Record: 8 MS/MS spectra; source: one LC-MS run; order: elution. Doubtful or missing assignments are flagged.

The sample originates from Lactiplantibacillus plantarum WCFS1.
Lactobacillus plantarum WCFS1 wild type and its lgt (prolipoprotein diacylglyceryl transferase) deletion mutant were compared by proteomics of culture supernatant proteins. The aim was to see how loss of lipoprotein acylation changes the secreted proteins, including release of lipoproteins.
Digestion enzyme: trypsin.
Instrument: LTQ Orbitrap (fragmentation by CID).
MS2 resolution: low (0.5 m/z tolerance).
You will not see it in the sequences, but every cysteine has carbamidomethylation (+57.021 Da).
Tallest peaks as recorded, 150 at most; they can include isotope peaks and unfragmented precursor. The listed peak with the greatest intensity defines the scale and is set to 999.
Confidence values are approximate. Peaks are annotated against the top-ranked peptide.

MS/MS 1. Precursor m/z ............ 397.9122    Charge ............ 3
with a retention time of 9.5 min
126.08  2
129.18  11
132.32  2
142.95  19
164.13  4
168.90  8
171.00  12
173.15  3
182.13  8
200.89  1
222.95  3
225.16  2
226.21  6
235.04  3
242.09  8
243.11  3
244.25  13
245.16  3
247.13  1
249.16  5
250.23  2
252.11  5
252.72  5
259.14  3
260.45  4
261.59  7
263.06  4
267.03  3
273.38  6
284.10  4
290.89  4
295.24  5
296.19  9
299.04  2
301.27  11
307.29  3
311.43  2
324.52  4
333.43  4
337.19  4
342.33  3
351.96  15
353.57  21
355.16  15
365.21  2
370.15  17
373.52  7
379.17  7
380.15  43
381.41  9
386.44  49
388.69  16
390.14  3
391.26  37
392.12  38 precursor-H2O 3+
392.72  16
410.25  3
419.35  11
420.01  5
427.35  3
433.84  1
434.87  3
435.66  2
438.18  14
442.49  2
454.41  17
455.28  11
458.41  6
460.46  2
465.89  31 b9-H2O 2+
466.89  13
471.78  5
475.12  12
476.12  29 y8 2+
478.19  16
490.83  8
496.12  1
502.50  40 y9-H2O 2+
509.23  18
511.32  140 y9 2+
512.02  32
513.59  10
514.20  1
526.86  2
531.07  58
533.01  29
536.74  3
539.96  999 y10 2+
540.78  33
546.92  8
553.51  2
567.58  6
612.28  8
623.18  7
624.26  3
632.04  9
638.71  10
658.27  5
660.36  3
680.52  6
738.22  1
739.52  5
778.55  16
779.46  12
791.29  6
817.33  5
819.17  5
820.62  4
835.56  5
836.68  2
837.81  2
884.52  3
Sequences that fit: {"IGAIVTKQHPK": "very high, 99%"}
Elemental formula: C54H94N16O14; Organism: Lactiplantibacillus plantarum; Residues whose order the peaks leave open: I4-K11

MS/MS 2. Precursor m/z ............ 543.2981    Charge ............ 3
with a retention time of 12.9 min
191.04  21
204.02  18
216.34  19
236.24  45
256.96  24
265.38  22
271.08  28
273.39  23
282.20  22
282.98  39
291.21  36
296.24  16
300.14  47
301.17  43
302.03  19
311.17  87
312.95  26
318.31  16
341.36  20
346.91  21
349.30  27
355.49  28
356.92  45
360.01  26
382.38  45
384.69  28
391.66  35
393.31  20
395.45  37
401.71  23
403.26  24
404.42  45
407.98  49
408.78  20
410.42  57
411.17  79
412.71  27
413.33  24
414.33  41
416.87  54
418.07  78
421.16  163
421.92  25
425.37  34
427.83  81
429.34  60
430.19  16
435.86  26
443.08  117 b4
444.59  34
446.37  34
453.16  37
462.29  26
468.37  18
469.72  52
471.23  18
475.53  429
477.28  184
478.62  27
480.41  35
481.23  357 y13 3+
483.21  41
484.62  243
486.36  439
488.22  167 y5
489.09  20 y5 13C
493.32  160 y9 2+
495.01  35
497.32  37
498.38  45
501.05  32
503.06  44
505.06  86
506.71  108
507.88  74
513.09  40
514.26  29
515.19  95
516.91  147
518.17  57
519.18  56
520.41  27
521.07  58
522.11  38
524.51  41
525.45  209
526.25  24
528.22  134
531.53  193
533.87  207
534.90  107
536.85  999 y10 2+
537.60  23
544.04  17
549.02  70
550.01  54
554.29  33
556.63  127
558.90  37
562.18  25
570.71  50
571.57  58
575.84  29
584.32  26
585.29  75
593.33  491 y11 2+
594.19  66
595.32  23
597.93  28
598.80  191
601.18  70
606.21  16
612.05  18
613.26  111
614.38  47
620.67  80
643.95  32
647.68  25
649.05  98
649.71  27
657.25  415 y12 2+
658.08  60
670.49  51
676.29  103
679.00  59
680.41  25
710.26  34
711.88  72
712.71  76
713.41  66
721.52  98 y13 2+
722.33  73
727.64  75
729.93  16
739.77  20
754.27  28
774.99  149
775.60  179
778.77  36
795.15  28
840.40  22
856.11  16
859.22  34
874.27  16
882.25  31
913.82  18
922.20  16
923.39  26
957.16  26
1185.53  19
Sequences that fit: {"ADQQISQQKIAAAQK": "very high, 99%"}
Elemental formula: C68H118N22O24; Organism: Lactiplantibacillus plantarum; Residues whose order the peaks leave open: A1-D2, Q7-I10, A11-K15

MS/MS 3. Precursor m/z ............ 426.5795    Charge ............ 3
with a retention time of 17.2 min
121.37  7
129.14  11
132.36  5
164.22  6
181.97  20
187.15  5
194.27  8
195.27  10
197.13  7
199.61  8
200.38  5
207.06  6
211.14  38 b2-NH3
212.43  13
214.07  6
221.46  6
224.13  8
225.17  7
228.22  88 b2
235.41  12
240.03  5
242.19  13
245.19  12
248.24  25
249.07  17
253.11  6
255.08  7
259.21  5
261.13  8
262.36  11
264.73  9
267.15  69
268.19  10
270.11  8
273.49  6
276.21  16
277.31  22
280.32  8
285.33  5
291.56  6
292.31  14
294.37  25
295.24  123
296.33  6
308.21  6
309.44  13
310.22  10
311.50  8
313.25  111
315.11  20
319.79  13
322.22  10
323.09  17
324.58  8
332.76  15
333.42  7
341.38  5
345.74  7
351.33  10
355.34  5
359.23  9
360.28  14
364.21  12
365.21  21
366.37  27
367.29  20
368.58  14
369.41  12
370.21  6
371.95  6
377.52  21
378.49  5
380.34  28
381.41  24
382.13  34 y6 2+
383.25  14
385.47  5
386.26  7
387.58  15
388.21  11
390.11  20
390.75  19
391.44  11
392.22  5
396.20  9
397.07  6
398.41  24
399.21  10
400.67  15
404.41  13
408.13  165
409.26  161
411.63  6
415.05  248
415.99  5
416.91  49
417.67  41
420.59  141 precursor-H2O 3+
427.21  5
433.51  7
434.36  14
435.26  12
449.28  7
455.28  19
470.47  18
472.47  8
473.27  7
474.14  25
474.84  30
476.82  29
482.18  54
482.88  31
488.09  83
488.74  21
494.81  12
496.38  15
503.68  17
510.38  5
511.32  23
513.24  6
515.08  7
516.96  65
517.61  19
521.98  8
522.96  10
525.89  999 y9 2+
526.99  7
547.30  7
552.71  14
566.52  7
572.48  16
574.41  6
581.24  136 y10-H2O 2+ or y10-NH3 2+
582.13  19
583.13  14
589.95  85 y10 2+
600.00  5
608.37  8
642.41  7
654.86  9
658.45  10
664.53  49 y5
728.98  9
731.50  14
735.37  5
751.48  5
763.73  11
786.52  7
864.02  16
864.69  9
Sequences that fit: {"VQSVTVPYKTR": "high, 95%"}
Elemental formula: C57H96N16O17; Organism: Lactiplantibacillus plantarum; Residues whose order the peaks leave open: S3-T5, P7-R11

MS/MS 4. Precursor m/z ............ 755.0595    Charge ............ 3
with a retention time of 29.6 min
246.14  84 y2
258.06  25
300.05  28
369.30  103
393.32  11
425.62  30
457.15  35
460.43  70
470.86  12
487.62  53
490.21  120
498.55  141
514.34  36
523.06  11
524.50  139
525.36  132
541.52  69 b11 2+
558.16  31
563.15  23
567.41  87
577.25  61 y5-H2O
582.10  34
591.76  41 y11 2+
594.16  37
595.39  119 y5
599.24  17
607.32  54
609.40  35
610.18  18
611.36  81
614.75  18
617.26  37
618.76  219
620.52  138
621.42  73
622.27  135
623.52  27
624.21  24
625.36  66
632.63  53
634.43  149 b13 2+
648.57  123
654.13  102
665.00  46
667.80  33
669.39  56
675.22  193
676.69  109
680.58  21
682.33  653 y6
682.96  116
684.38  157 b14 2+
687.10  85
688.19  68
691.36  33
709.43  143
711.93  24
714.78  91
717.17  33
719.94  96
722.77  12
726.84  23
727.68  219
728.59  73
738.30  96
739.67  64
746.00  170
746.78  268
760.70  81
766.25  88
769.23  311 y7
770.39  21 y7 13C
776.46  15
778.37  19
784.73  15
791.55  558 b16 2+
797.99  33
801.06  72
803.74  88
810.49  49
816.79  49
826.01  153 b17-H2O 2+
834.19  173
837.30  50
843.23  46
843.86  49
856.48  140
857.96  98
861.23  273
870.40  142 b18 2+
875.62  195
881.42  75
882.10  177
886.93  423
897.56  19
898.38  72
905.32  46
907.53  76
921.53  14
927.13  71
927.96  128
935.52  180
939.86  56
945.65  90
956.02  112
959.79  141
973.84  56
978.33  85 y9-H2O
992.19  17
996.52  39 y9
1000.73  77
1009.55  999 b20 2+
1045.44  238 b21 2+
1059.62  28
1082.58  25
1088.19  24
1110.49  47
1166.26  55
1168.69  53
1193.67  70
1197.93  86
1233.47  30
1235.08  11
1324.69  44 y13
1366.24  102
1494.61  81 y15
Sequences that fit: {"ISPKIETAVAADAVQSSAMM(ox)AR": "low, 60%", "ISPKIETAVAADAVQSSAM(ox)MAR": "very low, 35%"}
The peaks do not settle the modification site.
Organism: Lactiplantibacillus plantarum

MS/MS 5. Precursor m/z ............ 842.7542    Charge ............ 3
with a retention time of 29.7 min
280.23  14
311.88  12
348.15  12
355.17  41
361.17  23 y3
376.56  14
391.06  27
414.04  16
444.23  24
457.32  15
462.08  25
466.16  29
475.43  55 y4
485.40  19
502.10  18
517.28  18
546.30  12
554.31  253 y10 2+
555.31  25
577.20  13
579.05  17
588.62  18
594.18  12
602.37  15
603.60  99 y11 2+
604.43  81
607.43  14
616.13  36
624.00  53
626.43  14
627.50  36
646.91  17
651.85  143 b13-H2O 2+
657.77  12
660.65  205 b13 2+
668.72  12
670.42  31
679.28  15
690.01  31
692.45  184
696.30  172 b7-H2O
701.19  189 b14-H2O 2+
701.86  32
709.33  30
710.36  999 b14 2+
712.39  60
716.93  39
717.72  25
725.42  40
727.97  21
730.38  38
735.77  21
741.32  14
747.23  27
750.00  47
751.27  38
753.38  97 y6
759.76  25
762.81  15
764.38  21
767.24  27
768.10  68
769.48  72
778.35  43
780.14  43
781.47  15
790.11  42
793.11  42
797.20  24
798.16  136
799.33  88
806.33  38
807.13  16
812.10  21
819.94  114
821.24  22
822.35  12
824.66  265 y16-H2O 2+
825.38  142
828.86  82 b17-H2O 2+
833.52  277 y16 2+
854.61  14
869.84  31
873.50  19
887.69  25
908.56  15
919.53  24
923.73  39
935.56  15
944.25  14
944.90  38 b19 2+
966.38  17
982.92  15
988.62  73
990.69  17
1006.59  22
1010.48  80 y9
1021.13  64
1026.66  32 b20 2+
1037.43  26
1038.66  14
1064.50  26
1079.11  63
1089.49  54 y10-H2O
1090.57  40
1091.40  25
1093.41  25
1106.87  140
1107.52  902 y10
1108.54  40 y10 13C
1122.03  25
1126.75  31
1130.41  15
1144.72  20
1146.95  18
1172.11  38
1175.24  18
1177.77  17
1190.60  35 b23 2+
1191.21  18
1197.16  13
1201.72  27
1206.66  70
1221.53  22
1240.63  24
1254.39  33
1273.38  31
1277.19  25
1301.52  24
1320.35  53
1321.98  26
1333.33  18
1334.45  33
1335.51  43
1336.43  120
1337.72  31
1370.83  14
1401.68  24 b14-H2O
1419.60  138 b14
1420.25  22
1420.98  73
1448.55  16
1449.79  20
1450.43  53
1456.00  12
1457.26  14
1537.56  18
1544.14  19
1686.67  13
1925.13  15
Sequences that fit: {"NPTTGKDFTTDAAVPSAVDYNLTK": "high, 90%"}
Elemental formula: C110H172N28O40; Organism: Lactiplantibacillus plantarum; Residues whose order the peaks leave open: N1-F8, T9-A13, S16-V18, L22-T23

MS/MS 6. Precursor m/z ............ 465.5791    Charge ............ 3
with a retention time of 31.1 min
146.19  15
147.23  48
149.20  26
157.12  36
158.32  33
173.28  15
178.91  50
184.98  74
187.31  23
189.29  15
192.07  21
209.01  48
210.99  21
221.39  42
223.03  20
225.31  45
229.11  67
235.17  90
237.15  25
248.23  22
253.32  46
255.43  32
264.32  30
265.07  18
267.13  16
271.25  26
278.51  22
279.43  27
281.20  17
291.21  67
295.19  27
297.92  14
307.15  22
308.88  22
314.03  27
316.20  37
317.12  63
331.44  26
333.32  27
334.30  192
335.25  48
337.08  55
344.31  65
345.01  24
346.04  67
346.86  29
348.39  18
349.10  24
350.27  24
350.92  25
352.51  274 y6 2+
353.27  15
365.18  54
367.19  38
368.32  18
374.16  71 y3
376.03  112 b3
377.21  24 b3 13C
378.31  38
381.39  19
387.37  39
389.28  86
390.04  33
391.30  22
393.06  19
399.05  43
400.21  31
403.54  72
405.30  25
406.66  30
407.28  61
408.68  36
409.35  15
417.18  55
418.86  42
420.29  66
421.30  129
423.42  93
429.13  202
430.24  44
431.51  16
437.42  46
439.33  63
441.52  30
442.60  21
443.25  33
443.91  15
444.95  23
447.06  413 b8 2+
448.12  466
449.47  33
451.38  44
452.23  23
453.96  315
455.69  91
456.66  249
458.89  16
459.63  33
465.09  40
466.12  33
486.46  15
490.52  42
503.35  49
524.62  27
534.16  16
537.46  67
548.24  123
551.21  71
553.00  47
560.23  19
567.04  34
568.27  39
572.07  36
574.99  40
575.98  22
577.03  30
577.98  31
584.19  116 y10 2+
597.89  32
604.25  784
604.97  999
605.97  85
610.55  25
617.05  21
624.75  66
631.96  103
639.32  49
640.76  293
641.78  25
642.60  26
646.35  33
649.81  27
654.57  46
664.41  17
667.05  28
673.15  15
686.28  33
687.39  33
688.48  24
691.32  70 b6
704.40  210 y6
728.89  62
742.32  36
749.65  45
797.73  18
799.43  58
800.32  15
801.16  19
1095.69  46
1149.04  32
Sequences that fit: {"LDFTTLSNEQVK": "high, 90%"}
Elemental formula: C61H99N15O22; Organism: Lactiplantibacillus plantarum; Residues whose order the peaks leave open: L1-D2, T4-L6, S7-N8, Q10-K12

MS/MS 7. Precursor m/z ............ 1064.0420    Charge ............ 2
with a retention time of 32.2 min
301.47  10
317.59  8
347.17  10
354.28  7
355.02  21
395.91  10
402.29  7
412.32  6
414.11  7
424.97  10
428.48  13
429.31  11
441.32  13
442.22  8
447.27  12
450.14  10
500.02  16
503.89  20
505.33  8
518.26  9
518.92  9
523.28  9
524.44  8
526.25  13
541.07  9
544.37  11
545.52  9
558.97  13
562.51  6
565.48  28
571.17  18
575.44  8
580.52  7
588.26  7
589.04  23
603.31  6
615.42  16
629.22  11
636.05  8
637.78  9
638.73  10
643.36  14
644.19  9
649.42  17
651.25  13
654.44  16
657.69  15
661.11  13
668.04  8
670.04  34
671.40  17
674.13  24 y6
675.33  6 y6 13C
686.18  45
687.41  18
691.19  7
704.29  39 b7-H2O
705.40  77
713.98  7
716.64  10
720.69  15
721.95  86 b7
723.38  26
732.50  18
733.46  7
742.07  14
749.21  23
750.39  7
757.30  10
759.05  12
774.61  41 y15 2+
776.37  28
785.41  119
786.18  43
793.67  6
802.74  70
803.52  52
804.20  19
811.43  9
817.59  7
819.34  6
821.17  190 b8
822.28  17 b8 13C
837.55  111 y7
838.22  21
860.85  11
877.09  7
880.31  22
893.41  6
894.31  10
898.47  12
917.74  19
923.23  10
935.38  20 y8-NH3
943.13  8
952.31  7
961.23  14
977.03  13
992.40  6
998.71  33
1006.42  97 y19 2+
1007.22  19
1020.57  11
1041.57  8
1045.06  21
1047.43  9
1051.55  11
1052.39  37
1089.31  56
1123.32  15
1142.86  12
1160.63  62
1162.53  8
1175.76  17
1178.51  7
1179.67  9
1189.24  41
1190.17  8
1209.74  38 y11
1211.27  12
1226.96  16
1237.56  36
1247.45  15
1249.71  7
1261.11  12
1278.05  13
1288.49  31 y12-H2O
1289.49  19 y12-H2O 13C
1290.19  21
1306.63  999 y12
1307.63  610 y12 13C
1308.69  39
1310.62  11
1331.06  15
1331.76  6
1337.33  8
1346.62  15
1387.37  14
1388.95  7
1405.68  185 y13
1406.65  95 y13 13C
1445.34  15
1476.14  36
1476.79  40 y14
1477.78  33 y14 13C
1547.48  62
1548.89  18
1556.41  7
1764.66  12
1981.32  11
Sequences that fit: {"DFTTDAAVPSAVDYNLTKAK": "very high, 99%"}
Elemental formula: C94H147N23O33; Organism: Lactiplantibacillus plantarum; Residues whose order the peaks leave open: F2-D5, S10-D13, N15-K20

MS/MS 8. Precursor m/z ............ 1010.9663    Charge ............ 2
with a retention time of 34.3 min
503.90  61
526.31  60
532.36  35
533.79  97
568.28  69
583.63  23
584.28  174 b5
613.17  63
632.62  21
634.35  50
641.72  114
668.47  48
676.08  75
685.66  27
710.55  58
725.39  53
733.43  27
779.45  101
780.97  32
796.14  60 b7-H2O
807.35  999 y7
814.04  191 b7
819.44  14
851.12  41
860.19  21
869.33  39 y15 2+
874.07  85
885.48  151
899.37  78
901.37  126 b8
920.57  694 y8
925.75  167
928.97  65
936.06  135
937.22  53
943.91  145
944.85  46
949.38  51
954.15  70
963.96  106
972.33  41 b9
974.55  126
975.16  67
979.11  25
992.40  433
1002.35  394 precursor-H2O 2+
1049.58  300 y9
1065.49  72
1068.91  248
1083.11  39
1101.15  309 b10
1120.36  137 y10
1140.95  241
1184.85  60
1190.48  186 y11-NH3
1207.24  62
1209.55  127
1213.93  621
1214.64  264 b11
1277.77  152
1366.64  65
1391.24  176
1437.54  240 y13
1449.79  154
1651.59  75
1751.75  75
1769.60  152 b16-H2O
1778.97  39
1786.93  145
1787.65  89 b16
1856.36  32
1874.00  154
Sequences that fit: {"(pyro)-QTANWTESAELPTM(ox)DISK": "very high, 99%"}
Elemental formula: C86H133N21O33S; Organism: Lactiplantibacillus plantarum; Residues whose order the peaks leave open: Q1-A3, N4-W5, T6-E7, P12-I16, S17-K18